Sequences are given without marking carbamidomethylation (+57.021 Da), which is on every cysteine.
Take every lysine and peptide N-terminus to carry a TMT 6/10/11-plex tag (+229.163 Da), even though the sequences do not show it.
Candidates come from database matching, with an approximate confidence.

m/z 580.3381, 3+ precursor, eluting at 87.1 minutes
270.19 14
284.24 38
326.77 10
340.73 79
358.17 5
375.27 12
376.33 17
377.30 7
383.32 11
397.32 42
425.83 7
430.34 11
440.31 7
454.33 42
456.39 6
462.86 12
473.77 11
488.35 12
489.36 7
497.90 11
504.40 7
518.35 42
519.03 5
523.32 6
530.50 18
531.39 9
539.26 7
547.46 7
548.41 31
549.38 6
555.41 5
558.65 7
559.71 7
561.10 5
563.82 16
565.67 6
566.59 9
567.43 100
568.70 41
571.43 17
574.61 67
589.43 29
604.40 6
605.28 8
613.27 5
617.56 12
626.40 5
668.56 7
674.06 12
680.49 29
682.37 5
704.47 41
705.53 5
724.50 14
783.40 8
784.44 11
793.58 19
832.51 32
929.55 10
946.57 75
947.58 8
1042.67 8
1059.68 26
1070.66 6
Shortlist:
1. VTHLLNQDTLTVR (confidence 99%)
PTMs: only the fixed ones; Elemental formula: C73[13C]4H132N21[15N]O23; Intensity explained: 71%; Protein's organism: Homo sapiens; Observed mass: 1737.992 Da
Interpreted peaks: 284.24 [b3++], 340.73 [b4++], 358.17 [y3-NH3+], 375.27 [y3+], 397.32 [b5++], 430.34 [b2+], 454.33 [b6++], 473.77 [y8++], 488.35 [y4+], 518.35 [b7++], 530.50 [y9++], 567.43 [b3+], 571.43 [y5-H2O+], 574.61 [precursor-H2O+++], 589.43 [y5+], 617.56 [b9-H2O++], 626.40 [b9++], 674.06 [b10-H2O++], 680.49 [b4+], 704.47 [y6+], 705.53 [y6+ 13C], 724.50 [b11-H2O++], 783.40 [b12++], 793.58 [b5+], 832.51 [y7+], 929.55 [y8-NH3+], 946.57 [y8+], 947.58 [y8+ 13C], 1059.68 [y9+]

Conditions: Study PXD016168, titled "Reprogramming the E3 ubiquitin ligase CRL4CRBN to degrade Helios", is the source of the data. The sample material stems from Homo sapiens. Conditions of this sample: run type: fraction series; strain: Jurkat; material: cells; health: T-cell acute lymphoblastic leukemia cell line; time: 4 hours; tmt channels: vehicle (DMSO) x3, ALV1 1 µM, ALV2 1 µM; fraction: 18. Protein digestion was performed with trypsin. Instrument = Orbitrap Fusion Lumos; fragmentation = CID. Fragment masses are of low resolution, good to about 0.5 m/z.